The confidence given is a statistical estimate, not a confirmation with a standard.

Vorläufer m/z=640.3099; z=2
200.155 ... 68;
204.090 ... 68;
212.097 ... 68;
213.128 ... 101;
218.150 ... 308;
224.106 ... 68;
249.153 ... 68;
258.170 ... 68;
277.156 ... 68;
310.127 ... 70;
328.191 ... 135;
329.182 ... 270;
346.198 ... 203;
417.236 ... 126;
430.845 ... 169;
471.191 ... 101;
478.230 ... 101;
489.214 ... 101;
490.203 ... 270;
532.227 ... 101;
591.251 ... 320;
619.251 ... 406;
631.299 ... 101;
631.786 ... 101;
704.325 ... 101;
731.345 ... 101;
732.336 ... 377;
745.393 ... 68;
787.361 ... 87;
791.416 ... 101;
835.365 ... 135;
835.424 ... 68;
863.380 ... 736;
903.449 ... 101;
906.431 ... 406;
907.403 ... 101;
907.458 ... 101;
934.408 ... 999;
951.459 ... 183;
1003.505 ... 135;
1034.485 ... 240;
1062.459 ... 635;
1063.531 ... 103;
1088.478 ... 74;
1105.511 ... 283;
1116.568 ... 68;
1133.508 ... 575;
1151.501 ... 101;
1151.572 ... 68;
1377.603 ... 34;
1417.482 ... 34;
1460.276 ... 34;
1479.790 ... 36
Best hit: MSRDEIMAQAK, probability 99%
Modifications: none
Formula: C51H90N16O18S2
Error: -0.6 ppm
Intensity explained: 57%
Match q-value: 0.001
Assignments: y2 (218.150), b4 (490.203), b5 (619.251), b5^2 (310.127), b6 (732.336), b7 (863.380), b8 (934.408), b9 (1062.459), b10 (1133.508), y3-NH3 (329.182), a5 (591.251), a10 (1105.511), prec-H2O^2 (631.299), prec-NH3^2 (631.786)

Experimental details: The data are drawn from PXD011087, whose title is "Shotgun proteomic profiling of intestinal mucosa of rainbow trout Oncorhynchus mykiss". The sample analysed here came from Oncorhynchus mykiss. Recorded for this sample: material: posterior intestinal mucosa; treatment: Yersinia ruckeri biotype 2 (A7959-11) bath exposure; time: 3 days post exposure; extract: FASP tryptic digest. Protease for the digest: trypsin. Acquisition was done on TripleTOF 5600.